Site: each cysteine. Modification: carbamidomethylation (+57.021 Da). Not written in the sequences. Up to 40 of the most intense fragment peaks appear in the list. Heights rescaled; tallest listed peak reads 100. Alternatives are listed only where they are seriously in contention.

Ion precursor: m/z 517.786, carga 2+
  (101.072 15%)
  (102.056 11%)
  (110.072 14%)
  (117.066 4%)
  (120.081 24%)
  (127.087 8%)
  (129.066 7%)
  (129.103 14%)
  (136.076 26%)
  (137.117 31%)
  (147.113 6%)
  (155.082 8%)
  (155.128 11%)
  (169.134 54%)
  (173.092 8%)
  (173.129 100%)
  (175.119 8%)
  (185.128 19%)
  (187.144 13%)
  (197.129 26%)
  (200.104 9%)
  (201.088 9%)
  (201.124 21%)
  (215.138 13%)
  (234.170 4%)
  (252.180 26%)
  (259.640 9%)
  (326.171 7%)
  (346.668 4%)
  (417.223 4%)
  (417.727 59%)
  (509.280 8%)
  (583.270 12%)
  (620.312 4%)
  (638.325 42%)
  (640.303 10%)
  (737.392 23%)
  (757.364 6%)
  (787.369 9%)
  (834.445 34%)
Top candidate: SLPVEEQPK[Label:13C(6)15N(2)]
ID confidence: 99%
Calculated monoisotopic mass: 1033.5535 Da | Cleavages seen: 6 of 8 | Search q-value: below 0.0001 | From protein: Pre-mRNA-processing-splicing factor 8 (PRPF8, Q6P2Q9)
Fragment assignments: 101.072 is immonium Q; 102.056 is immonium E; 137.117 is y1-H2O; 155.128 is y1; 169.134 is internal-PV-CO; 173.129 is a2; 197.129 is internal-PV; 201.124 is b2; 234.170 is y2-H2O; 252.180 is y2; 326.171 is internal-PVE; 417.727 is y7++; 509.280 is y4; 583.270 is internal-PVEEQ; 620.312 is y5-H2O; 638.325 is y5; 737.392 is y6; 834.445 is y7

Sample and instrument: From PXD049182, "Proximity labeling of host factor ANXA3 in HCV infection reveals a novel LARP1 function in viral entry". The sample: organism: Homo sapiens; hepatitis C virus; strain: Huh7.5; material: cell lysate streptavidin pull-down; extract: biotinylated proteins, streptavidin enrichment, in-gel trypsin digest. Protein digestion was performed with trypsin. Instrument: Q Exactive, HCD.